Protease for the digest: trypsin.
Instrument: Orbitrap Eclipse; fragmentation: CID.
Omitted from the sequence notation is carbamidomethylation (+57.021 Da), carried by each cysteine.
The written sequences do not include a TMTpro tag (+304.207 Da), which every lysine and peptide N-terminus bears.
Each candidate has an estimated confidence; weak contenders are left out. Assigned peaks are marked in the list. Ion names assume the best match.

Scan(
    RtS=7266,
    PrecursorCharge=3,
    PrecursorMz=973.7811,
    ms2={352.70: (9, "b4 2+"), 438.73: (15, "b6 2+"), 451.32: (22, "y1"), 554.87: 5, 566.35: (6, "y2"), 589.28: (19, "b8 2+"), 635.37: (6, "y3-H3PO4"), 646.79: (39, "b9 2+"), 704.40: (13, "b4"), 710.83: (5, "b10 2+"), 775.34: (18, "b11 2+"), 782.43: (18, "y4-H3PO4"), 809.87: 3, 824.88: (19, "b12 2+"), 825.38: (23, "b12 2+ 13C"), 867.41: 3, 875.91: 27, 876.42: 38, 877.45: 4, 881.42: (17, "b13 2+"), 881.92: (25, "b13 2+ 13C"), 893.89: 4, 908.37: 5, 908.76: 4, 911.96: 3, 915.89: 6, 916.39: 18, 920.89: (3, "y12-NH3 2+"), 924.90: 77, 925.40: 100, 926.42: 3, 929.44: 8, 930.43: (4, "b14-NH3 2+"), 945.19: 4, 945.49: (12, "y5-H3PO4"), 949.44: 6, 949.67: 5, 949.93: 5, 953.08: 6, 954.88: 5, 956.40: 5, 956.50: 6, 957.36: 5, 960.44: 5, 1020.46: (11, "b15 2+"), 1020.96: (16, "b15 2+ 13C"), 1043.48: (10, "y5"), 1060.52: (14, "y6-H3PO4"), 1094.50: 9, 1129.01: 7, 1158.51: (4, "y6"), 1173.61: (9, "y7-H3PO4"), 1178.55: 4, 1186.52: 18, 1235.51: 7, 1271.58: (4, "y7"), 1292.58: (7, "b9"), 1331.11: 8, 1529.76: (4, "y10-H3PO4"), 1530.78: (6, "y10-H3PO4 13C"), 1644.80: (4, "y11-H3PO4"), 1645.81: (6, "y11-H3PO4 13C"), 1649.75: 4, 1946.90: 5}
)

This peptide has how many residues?
Its length is 19 residues.

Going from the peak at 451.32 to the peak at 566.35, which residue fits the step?
The gap equals 115.03 and corresponds to aspartate (D), which has a residue mass of 115.03.

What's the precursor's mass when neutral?
Using (m/z − 1.00728) × 3, the mass is 2918.321 Da.

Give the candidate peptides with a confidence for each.
GRADGDWDDQEVLDYFS[Phospho]DK
Confidence: 0.99

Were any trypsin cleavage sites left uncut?
The peptide has 1, after R2.

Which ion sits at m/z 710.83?
For m/z 710.83, the assignment is b10 2+: the first 10 residues (GRADGDWDDQ), charge 2+.

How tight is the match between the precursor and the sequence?
Taking 973.7825 as the calculated m/z, the error equals -1.4 ppm.

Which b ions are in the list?
b4, b6, b8, b9, b10, b11, b12, b13 and b15.